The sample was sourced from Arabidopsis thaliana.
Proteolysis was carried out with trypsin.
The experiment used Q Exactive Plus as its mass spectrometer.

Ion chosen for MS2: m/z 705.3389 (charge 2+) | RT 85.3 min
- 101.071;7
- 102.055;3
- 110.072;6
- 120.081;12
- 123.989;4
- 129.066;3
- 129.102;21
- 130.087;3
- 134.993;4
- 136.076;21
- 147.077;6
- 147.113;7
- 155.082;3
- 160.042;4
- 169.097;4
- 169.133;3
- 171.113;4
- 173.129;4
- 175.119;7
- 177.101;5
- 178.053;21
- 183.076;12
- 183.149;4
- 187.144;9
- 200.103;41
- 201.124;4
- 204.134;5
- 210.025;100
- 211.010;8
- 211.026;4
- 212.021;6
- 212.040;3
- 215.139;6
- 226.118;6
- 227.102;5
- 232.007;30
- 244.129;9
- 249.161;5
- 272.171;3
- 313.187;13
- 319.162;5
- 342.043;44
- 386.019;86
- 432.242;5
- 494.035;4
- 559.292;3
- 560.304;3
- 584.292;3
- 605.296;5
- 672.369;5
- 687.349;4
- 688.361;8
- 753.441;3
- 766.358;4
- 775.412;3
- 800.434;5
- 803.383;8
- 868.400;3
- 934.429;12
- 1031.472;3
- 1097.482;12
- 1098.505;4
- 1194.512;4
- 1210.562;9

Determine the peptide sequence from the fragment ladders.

The 2+ precursor at m/z 705.3389 corresponds to a neutral mass of 1408.663 Da.

The y ions, taken from the C-terminus, build up from water plus a proton (19.018):
y1 147.113: +128.095 = K
y2 204.134: +57.021 = G
y3 319.162: +115.028 = D
y4 432.242: +113.080 = L/I
y5 560.304: +128.062 = Q
y 688.361: +128.057 = possibly Q, or A + G
y 803.383: +115.022 = D
y 934.429: +131.046 = M
y 1097.482: +163.053 = Y
y 1210.562: +113.080 = L/I
The gap from the last y ion to the whole peptide (MH+) is 199.11, which corresponds to possibly A + Q

The b series is read from the N-terminus and starts from a proton (1.007):
b2 200.103: +199.096 = possibly A + Q
b3 313.187: +113.084 = L/I

From these steps alone: [199.096 Da]LYMD[128.057 Da]QLDGK. Each L may be isoleucine.

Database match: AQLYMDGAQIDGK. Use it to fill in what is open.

199.096 Da is AQ, whose residues add up to 199.096.
128.057 Da is GA, whose residues add up to 128.059.
The whole peptide comes to 1408.666 Da, against 1408.663 measured.

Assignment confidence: 99%
Assignments: 200.103 = b(2); 129.102 = y(1)-H2O; 136.076 = Imm-Y; 313.187 = b(3); 934.429 = y(9); 1097.482 = y(10); 183.076 = b(2)-NH3; 1210.562 = y(11); 688.361 = y(7); 803.383 = y(8); 147.113 = y(1); 101.071 = Imm-Q; 204.134 = y(2); 319.162 = y(3); 432.242 = y(4); 130.087 = y(1)-NH3; 560.304 = y(5)